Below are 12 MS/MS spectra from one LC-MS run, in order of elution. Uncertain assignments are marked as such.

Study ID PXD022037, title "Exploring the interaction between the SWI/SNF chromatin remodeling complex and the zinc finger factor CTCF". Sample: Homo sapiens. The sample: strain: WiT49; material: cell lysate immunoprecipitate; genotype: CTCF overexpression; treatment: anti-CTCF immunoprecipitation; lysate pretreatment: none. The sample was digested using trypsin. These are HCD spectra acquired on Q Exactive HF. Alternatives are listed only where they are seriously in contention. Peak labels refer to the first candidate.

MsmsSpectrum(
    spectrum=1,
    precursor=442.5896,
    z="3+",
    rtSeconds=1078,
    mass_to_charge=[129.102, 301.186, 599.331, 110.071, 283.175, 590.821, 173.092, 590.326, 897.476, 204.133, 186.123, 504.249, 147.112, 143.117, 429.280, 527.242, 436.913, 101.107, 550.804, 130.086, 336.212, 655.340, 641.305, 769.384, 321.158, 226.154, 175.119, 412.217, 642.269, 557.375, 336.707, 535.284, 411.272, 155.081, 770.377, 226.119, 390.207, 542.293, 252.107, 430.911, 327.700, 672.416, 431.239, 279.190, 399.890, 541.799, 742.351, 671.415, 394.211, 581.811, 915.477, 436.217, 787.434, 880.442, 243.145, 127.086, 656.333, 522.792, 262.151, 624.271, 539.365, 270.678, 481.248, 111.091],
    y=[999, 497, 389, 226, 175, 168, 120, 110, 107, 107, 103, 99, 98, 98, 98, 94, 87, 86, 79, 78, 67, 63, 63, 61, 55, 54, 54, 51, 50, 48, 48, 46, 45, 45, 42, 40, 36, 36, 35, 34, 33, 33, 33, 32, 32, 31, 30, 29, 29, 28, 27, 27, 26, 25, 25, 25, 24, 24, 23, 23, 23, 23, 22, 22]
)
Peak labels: none made
Interpretation: no peptide assigned

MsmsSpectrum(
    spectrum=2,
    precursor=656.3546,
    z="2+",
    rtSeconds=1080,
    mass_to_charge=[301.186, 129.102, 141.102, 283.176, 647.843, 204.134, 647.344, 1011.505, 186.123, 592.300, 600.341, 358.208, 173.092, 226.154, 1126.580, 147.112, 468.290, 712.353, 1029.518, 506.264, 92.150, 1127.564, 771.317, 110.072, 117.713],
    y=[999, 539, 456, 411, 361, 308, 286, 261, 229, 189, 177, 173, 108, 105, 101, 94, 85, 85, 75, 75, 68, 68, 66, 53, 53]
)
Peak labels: 129.10 [y1-H2O] | 147.11 [y1] | 186.12 [y2-H2O] | 204.13 [y2] | 226.15 [b2] | 283.18 [b3] | 301.19 [y3] | 468.29 [b4] | 506.26 [b9++] | 592.30 [y11++] | 600.34 [y6] | 647.34 [prec-H2O++] | 647.84 [prec-NH3++] | 712.35 [b6] | 1011.51 [b9] | 1029.52 [y9]
Interpretation: KPGK[+57.0215]EDGNKPGK
Confidence: long shot, 35%
Alternative assignments: [+57.0215]-KPGKEDGNKPGK (long shot, 15%); K[+57.0215]PGKEDGNKPGK (long shot, 10%)
Positional isomers that this scan does not fully resolve.

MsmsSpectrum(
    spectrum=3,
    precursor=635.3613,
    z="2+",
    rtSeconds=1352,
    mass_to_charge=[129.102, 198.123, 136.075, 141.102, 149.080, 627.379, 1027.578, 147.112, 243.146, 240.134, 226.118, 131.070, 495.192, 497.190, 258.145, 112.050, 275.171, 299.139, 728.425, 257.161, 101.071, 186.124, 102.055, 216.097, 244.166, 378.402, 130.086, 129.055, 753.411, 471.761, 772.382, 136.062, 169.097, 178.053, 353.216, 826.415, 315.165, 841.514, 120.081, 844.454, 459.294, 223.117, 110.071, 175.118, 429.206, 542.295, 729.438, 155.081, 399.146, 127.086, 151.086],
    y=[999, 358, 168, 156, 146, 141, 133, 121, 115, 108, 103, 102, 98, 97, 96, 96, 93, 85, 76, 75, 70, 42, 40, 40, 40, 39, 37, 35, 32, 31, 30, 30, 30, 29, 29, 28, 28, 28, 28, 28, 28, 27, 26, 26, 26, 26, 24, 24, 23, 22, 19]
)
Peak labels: 101.07 [immonium Q] | 102.06 [immonium E] | 129.10 [y1-H2O] | 130.09 [y1-NH3] | 147.11 [y1] | 226.12 [b2-NH3] | 240.13 [PAA internal] | 243.15 [b2] | 257.16 [y2-H2O] | 258.15 [y2-NH3] | 275.17 [y2] | 315.17 [KGE internal] | 353.22 [PAAI internal] | 429.21 [b4] | 459.29 [y4] | 542.30 [b5] | 627.38 [y6] | 728.43 [y7] | 841.51 [y8] | 1027.58 [y10]
Interpretation: [+57.0215]-GKGEITPAAIQK
Confidence: toss-up, 45%
Alternative assignments: GKGE[+57.0215]ITPAAIQK (long shot, 15%); GK[+57.0215]GEITPAAIQK (long shot, 15%)
Positional isomers that this scan does not fully resolve.

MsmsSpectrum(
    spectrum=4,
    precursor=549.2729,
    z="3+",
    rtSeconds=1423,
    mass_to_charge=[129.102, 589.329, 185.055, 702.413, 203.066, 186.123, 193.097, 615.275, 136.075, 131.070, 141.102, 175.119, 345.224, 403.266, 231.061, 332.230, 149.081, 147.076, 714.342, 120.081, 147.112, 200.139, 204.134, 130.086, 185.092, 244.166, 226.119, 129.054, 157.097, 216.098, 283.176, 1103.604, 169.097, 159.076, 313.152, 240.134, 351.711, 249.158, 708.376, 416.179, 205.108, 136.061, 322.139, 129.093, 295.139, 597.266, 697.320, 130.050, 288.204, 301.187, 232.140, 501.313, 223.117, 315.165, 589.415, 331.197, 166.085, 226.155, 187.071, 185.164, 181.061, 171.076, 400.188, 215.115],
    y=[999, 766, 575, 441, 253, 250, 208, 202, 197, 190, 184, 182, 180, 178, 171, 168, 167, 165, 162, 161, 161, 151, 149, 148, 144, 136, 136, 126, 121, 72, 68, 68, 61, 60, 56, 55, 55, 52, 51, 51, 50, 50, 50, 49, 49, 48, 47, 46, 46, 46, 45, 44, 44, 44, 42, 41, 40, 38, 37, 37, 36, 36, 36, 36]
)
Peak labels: 129.10 [y1-H2O] | 130.09 [y1-NH3] | 147.11 [y1] | 203.07 [a2] | 231.06 [b2] | 295.14 [PSQ-H2O internal] | 313.15 [PSQ internal] | 315.17 [TNV internal] | 332.23 [y2] | 351.71 [y6++] | 403.27 [y3] | 589.33 [y5] | 615.28 [PSQSTN internal] | 702.41 [y6] | 708.38 [y13++] | 1103.60 [y10]
Interpretation: DDPSQSTNVLGEAK[+57.0215]K
Confidence: likely, 75%
Alternative assignments: none in contention

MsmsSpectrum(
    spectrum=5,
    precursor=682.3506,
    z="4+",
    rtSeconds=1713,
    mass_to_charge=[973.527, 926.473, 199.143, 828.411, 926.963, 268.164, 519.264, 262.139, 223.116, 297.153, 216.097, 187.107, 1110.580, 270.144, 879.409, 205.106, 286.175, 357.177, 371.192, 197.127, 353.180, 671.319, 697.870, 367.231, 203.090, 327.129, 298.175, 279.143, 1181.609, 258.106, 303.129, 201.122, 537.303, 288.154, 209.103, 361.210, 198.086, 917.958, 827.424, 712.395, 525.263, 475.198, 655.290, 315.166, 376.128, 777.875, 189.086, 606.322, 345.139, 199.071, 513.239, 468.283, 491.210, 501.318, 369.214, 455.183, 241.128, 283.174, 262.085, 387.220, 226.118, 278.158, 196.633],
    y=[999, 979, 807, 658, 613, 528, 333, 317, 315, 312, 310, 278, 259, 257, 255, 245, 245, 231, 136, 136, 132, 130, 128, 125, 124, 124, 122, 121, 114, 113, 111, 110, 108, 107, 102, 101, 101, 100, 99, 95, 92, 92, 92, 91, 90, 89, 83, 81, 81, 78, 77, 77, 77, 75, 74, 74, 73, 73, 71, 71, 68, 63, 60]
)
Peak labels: 187.11 [VS internal] | 189.09 [TS internal] | 197.13 [PV internal] | 198.09 [SQ-H2O internal] | 199.14 [b2] | 201.12 [VT internal] | 209.10 [AH internal] | 216.10 [SQ internal] | 226.12 [QP internal] | 262.09 [TC[+57.0215] internal] | 262.14 [y2] | 268.16 [b3-H2O] | 270.14 [PAT internal] | 286.18 [b3] | 288.15 [SVT internal] | 298.18 [PVT internal] | 303.13 [SSQ internal] | 361.21 [y3] | 367.23 [b4-H2O] | 376.13 [TC[+57.0215]N internal] | 387.22 [VSVT internal] | 468.28 [b5-H2O] | 475.20 [VTC[+57.0215]N internal] | 671.32 [PVTC[+57.0215]NV internal] | 697.87 [y13++] | 777.88 [y14++] | 828.41 [y15++] | 917.96 [y17-NH3++] | 926.47 [y17++] | 973.53 [y9] | 1110.58 [y10] | 1181.61 [y11]
Interpretation: VVSVTSSSQPVTC[+57.0215]NVAHPATNTKVDK
Confidence: very likely, 90%
Alternative assignments: none in contention
Mods: carbamidomethylation on C13
Cleavages seen: 11 of 25
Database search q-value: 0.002
Cleavage: one end was not made by the enzyme

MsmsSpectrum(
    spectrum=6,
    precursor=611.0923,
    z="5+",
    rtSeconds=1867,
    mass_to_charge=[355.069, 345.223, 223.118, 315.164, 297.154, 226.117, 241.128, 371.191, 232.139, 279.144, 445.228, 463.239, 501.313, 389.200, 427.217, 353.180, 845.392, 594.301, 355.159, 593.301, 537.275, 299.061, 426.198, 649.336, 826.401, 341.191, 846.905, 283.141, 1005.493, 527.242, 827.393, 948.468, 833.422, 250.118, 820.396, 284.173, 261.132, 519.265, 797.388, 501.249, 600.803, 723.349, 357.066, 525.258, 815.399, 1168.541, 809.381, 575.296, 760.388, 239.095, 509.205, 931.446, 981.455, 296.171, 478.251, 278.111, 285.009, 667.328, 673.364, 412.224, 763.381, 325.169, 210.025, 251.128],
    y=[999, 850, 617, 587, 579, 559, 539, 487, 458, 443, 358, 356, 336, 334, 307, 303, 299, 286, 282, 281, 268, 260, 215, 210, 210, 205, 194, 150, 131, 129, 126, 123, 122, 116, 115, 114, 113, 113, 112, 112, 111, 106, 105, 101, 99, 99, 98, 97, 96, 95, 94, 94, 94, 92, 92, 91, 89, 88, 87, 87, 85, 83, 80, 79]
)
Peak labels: 296.17 [y4++] | 341.19 [y2] | 478.25 [y3] | 820.40 [y6] | 846.91 [y14++] | 931.45 [y7-NH3] | 948.47 [y7] | 1005.49 [y8] | 1168.54 [y9]
Interpretation: NSSYVHGGVDASGKPQEAVYGQNDIHH[+57.0215]K
Confidence: long shot, 30%
Alternative assignments: NSSYVHGGVDASGKPQEAVYGQNDIH[+57.0215]HK (long shot, 5%)
Positional isomers that this scan does not fully resolve.

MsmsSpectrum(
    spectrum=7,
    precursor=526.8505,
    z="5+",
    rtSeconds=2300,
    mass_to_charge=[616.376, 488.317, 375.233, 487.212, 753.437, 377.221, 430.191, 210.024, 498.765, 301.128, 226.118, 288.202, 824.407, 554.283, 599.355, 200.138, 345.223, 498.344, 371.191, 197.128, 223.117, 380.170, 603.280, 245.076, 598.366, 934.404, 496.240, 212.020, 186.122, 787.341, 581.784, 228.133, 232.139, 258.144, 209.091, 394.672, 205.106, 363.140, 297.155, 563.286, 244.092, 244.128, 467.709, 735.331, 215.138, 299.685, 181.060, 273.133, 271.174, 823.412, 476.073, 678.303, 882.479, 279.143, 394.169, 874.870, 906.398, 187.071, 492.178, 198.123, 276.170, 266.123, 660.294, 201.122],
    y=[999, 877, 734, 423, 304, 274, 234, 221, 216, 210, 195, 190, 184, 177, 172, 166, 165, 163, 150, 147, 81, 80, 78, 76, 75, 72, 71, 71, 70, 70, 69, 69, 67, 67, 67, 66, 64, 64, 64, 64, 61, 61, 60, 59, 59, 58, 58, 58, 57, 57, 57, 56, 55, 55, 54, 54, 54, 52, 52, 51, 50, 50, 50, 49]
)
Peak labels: 201.12 [LS internal] | 244.09 [b2] | 244.13 [DK internal] | 245.08 [DE internal] | 266.12 [HQ internal] | 271.17 [y2-NH3] | 273.13 [YH-CO internal] | 276.17 [FK internal] | 288.20 [y2] | 299.69 [y5-H2O++] | 301.13 [YH internal] | 375.23 [y3] | 377.22 [y6++] | 394.17 [b6++] | 467.71 [b7++] | 487.21 [b4] | 488.32 [y4] | 498.77 [y8++] | 554.28 [y9-H2O++] | 563.29 [y9++] | 598.37 [y5-H2O] | 599.36 [y5-NH3] | 616.38 [y5] | 735.33 [y12++] | 753.44 [y6] | 787.34 [b6] | 874.87 [b14++] | 882.48 [y7] | 934.40 [b7]
Interpretation: [+57.0215]-ADKDYHFKVDNDENEHQLSLR
Confidence: toss-up, 60%
Alternative assignments: ADKDYH[+57.0215]FKVDNDENEHQLSLR (long shot, 10%)
Positional isomers that this scan does not fully resolve.

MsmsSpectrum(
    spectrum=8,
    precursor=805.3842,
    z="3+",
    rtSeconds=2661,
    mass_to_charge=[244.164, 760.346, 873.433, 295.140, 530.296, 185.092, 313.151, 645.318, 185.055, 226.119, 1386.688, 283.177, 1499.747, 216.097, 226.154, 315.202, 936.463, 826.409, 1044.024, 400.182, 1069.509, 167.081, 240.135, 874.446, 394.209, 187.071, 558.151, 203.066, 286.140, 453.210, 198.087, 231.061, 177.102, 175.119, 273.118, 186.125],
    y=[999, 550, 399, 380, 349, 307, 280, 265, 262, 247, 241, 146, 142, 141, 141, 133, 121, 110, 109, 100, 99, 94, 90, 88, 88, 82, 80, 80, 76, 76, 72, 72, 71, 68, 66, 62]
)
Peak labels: 167.08 [PS-H2O internal] | 185.09 [PS internal] | 187.07 [AN[+0.9840] internal] | 198.09 [SQ-H2O internal] | 203.07 [a2] | 216.10 [SQ internal] | 226.15 [y2-H2O] | 231.06 [b2] | 244.16 [y2] | 286.14 [AN[+0.9840]V internal] | 295.14 [PSQ-H2O internal] | 313.15 [PSQ internal] | 315.20 [y3] | 400.18 [PSQS internal] | 530.30 [y5] | 645.32 [y6] | 760.35 [y7] | 873.43 [y8] | 936.46 [y18++] | 1044.02 [y20++] | 1386.69 [y13] | 1499.75 [y14]
Interpretation: DDPSQSAN[+0.9840]VLGEAQKLN[+0.9840]DSQAPK
Confidence: very likely, 85%
Alternative assignments: none in contention
Mods: deamidation on N8 and deamidation on N17
Cleavages seen: 11 of 22
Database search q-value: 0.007
Protein match: Immunoglobulin G-binding protein A (spa, P38507)
Position in protein: 70-92
Organism: Staphylococcus aureus

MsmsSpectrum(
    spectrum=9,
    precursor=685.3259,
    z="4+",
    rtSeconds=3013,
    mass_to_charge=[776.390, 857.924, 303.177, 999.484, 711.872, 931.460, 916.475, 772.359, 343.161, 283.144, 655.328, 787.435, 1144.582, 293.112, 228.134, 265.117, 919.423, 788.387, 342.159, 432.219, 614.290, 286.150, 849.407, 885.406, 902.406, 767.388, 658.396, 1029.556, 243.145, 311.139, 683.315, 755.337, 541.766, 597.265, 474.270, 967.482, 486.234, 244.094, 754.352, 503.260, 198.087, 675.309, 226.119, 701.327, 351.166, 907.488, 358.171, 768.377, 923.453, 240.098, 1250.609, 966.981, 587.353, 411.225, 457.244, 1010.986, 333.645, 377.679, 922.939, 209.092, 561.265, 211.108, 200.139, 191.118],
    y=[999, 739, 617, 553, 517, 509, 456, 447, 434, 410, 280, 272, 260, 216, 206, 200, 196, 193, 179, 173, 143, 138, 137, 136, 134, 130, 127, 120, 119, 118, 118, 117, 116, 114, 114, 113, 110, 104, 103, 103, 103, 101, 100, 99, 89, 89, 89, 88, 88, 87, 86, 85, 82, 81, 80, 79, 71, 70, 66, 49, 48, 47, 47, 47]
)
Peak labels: 226.12 [b2-NH3] | 243.15 [b2] | 286.15 [y2-NH3] | 303.18 [y2] | 432.22 [y3] | 561.27 [y4] | 675.31 [y5] | 788.39 [y6] | 885.41 [y7-NH3] | 999.48 [y8]
Interpretation: NKEQQNAFYEILNM[+15.9949]PNLNEEQR
Confidence: very likely, 90%
Alternative assignments: none in contention
Mods: oxidation on M14
Cleavages seen: 7 of 21
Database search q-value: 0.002
Protein match: Immunoglobulin G-binding protein A (spa, P38507)
Position in protein: 159-180
Organism: Staphylococcus aureus
Cleavage: one end was not made by the enzyme

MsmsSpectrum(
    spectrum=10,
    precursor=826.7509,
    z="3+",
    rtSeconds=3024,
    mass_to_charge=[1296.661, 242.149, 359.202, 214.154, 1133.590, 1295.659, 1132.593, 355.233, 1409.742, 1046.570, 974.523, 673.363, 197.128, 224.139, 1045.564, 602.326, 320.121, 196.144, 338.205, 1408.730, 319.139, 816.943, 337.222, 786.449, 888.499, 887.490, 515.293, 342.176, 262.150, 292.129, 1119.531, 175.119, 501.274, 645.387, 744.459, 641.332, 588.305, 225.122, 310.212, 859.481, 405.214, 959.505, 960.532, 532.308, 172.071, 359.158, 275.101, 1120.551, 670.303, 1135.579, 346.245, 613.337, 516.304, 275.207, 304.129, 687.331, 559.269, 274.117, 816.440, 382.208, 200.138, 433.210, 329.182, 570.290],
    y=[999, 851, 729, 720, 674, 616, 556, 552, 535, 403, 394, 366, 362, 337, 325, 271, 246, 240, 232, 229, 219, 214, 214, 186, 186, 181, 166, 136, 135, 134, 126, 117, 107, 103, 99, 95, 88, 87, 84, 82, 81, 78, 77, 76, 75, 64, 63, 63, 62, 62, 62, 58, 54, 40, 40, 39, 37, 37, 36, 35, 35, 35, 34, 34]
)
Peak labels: 275.21 [y2] | 292.13 [a3] | 320.12 [b3] | 346.25 [y3] | 405.21 [a4] | 433.21 [b4] | 532.31 [y5] | 588.31 [y11++] | 645.39 [y6] | 744.46 [y7] | 859.48 [y8] | 959.51 [y18++] | 960.53 [y9] | 1119.53 [b10]
Interpretation: N[+0.9840]GFIQSLKDDPSQSTN[+0.9840]VLGEAKK
Confidence: likely, 70%
Alternative assignments: NGFIQ[+0.9840]SLKDDPSQSTN[+0.9840]VLGEAKK (long shot, 15%)
Positional isomers that this scan does not fully resolve.
Protein match: Immunoglobulin G-binding protein A (spa, P38507)
Position in protein: 123-145
Organism: Staphylococcus aureus

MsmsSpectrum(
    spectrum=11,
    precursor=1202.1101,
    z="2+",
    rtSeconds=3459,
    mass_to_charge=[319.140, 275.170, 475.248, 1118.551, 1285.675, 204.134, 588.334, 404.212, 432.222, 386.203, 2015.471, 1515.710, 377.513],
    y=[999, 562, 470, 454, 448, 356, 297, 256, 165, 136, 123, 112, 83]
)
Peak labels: none made
Interpretation: no peptide assigned

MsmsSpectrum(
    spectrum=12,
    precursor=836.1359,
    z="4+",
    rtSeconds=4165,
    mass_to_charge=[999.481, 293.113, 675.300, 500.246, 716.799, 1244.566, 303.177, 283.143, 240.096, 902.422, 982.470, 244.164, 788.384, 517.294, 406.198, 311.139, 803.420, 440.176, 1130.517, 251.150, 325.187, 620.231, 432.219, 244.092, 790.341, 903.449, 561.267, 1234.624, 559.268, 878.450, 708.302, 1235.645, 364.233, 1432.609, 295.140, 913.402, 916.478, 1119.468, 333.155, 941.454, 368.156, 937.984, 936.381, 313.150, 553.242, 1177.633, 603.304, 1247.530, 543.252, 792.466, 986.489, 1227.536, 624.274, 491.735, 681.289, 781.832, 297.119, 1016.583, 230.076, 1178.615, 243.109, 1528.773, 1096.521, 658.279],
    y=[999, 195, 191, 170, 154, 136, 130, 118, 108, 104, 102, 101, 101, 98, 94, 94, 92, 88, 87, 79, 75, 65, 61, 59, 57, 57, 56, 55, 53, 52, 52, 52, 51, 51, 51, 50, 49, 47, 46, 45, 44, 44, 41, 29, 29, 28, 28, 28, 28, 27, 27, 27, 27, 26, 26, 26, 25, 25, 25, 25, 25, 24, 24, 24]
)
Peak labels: 230.08 [DN internal] | 243.11 [QN internal] | 244.09 [NE internal] | 283.14 [FY-CO internal] | 293.11 [YE internal] | 303.18 [y2] | 311.14 [FY internal] | 325.19 [PNL internal] | 333.16 [NAF internal] | 406.20 [YEI internal] | 432.22 [y3] | 491.74 [y8-NH3++] | 500.25 [y8++] | 543.25 [y4-H2O] | 561.27 [y4] | 624.27 [b10++] | 658.28 [y5-NH3] | 675.30 [y5] | 681.29 [b11++] | 708.30 [b12-NH3++] | 716.80 [b12++] | 781.83 [b13-NH3++] | 788.38 [y6] | 790.34 [b13++] | 902.42 [y7] | 936.38 [b15++] | 982.47 [y8-NH3] | 999.48 [y8] | 1119.47 [b9] | 1130.52 [y9] | 1227.54 [y10-NH3] | 1244.57 [y10] | 1247.53 [b10] | 1432.61 [b12]
Interpretation: ADNNFNK[+58.0055]EQQNAFYEILNMPNLNEEQR
Confidence: long shot, 35%
Alternative assignments: none in contention